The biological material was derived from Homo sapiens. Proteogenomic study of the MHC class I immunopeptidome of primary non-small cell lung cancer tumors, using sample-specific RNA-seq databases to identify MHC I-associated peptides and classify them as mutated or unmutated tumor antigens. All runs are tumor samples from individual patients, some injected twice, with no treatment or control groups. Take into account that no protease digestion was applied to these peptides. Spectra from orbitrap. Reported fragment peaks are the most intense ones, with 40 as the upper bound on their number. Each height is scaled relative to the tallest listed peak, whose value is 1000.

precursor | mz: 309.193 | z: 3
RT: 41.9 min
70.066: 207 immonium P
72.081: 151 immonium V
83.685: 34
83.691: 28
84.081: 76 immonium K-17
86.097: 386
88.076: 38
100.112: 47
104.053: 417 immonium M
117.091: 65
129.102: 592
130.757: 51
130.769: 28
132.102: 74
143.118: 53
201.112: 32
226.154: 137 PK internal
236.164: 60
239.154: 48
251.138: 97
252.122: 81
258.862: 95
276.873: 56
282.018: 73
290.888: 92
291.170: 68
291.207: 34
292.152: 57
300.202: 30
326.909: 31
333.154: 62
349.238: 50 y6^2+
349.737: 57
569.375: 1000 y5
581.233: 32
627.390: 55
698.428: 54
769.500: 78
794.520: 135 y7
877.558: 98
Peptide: MPKPVRVV (90%)
Molecular formula: C42H76N12O9S | Bond coverage: 3 of 7 | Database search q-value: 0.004 | Taxon: Homo sapiens